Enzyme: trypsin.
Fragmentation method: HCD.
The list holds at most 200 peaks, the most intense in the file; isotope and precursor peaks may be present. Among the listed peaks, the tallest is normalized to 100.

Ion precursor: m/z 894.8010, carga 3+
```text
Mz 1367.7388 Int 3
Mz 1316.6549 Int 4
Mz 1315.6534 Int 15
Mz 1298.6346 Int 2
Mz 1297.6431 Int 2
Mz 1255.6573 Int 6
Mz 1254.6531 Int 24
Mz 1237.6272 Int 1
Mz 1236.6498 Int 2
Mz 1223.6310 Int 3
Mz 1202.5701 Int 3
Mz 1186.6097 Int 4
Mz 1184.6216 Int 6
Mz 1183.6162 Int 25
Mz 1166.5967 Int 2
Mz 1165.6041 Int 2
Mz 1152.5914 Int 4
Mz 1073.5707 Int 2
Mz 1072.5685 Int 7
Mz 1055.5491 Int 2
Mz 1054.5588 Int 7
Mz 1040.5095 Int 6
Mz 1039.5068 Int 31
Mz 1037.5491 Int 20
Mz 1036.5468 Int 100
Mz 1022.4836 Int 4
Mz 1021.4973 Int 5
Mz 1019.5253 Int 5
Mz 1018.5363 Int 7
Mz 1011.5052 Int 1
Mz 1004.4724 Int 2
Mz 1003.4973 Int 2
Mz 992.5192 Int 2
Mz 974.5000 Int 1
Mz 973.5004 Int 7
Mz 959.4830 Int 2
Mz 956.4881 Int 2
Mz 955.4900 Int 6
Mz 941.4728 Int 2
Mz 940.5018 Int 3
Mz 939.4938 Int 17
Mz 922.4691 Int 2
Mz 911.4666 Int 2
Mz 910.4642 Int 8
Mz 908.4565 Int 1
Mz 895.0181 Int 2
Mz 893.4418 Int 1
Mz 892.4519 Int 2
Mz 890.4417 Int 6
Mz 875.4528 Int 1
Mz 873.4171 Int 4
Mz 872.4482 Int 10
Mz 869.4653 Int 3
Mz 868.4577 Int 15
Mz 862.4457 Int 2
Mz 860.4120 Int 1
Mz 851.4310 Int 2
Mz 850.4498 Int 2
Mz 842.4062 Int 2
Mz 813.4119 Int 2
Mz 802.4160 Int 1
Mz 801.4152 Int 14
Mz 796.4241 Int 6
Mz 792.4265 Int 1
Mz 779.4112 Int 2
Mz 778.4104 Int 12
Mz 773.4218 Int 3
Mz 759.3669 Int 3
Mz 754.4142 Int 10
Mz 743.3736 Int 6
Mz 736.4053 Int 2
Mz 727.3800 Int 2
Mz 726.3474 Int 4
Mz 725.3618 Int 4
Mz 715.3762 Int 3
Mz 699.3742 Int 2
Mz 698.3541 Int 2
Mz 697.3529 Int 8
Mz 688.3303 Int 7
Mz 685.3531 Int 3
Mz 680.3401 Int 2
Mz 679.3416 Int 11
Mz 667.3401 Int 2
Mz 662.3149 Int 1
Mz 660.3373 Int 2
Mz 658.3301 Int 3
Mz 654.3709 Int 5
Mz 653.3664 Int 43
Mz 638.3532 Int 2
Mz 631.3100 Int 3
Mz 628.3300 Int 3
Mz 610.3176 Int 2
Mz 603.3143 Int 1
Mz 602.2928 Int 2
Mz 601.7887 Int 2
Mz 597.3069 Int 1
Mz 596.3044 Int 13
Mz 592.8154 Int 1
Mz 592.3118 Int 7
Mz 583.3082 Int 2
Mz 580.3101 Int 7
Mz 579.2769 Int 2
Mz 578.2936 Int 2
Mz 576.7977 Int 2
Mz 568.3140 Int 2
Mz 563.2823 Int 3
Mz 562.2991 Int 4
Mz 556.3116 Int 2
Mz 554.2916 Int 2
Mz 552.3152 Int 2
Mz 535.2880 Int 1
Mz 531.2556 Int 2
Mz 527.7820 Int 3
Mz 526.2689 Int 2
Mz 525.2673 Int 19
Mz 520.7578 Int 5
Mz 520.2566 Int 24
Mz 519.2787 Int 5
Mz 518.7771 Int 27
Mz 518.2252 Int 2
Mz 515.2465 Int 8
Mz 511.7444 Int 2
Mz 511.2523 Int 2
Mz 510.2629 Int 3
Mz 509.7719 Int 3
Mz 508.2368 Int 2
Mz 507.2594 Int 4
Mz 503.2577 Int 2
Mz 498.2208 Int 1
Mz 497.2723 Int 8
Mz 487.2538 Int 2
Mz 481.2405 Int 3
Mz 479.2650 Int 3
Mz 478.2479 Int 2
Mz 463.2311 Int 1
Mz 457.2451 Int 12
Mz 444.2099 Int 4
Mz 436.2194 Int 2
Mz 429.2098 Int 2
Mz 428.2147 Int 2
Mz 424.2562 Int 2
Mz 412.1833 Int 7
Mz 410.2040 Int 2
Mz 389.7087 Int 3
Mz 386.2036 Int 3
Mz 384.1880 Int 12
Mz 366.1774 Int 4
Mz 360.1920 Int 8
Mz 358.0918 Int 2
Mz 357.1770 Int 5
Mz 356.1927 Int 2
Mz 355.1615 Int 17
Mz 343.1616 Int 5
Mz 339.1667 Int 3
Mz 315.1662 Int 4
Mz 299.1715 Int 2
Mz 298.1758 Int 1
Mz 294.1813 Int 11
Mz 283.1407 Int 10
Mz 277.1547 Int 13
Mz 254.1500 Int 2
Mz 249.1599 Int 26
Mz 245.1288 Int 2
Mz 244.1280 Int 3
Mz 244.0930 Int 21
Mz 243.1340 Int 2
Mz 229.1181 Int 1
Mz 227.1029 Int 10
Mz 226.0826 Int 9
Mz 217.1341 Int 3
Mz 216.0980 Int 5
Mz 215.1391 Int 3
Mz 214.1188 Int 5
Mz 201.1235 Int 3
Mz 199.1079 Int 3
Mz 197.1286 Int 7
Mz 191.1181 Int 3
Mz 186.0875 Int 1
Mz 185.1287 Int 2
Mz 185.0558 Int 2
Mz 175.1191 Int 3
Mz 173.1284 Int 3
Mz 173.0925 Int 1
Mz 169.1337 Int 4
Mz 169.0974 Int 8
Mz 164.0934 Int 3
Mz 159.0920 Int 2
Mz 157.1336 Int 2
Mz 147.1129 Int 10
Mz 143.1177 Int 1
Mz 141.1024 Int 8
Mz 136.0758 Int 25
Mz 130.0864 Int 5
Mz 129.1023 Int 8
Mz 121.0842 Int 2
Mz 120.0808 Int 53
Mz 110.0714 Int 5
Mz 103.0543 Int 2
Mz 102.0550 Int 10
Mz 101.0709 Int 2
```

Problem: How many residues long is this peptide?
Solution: Residues: 24.

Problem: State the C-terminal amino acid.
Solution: Lysine (K)

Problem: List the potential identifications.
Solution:
1) IYPEQGIATVNEIAFPANTPVYFK [0.99]

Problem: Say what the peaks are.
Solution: 101.0709 -> imm. Q, 102.0550 -> imm. E, 120.0808 -> imm. F, 121.0842 -> imm. F iso1, 129.1023 -> y1-H2O, 130.0864 -> y1-NH3, 136.0758 -> imm. Y, 141.1024 -> internal PA-CO, 147.1129 -> y1, 157.1336 -> internal IA-CO, 169.0974 -> internal PA, 169.1337 -> internal PV-CO, 173.0925 -> internal AT, 173.1284 -> internal TV-CO, 185.1287 -> internal IA, 186.0875 -> internal QG, 197.1286 -> internal PV, 199.1079 -> internal TP, 201.1235 -> internal TV, 214.1188 -> internal VN, 215.1391 -> internal EI-CO, 216.0980 -> internal NT, 217.1341 -> internal FP-CO, 226.0826 -> internal NE-H2O, 227.1029 -> internal PE, 243.1340 -> internal EI, 244.0930 -> internal NE, 245.1288 -> internal FP, 249.1599 -> a2, 277.1547 -> b2, 283.1407 -> internal PAN, 294.1813 -> y2, 298.1758 -> internal TPV, 299.1715 -> internal QGI, 315.1662 -> internal TVN, 339.1667 -> internal NEI-H2O, 343.1616 -> internal VNE, 355.1615 -> internal PEQ, 357.1770 -> internal NEI, 360.1920 -> internal PVY, 384.1880 -> internal PANT, 386.2036 -> internal ATVN, 412.1833 -> internal PEQG, 428.2147 -> internal EQGI, 444.2099 -> internal TVNE, 457.2451 -> y3, 481.2405 -> internal PANTP, 507.2594 -> internal PVYF, 509.7719 -> y9-H2O^2, 510.2629 -> y9-NH3^2, 518.2252 -> internal YPEQ, 518.7771 -> y9^2, 519.2787 -> y9^2 iso1, 525.2673 -> internal PEQGI, 526.2689 -> internal PEQGI iso1, 556.3116 -> y4, 580.3101 -> internal PANTPV, 583.3082 -> y10-H2O^2, 592.3118 -> y10^2, 592.8154 -> y10^2 iso1, 596.3044 -> internal PEQGIA, 597.3069 -> internal PEQGIA iso1, 603.3143 -> a5, 631.3100 -> b5, 653.3664 -> y5, 654.3709 -> y5 iso1, 660.3373 -> a6, 688.3303 -> b6, 736.4053 -> y6-H2O, 754.4142 -> y6, 773.4218 -> a7, 801.4152 -> b7, 802.4160 -> b7 iso1, 850.4498 -> y7-H2O, 851.4310 -> y7-NH3, 868.4577 -> y7, 869.4653 -> y7 iso1, 872.4482 -> b8, 922.4691 -> y8-NH3, 939.4938 -> y8, 940.5018 -> y8 iso1, 955.4900 -> b9-H2O, 956.4881 -> b9-H2O iso1, 973.5004 -> b9, 974.5000 -> b9 iso1, 1018.5363 -> y9-H2O, 1019.5253 -> y9-NH3, 1036.5468 -> y9, 1037.5491 -> y9 iso1, 1054.5588 -> b10-H2O, 1055.5491 -> b10-NH3, 1072.5685 -> b10, 1073.5707 -> b10 iso1, 1165.6041 -> y10-H2O, 1183.6162 -> y10, 1184.6216 -> y10 iso1, 1186.6097 -> b11, 1236.6498 -> y11-H2O, 1237.6272 -> y11-NH3, 1254.6531 -> y11, 1255.6573 -> y11 iso1, 1297.6431 -> b12-H2O, 1315.6534 -> b12, 1316.6549 -> b12 iso1, 1367.7388 -> y12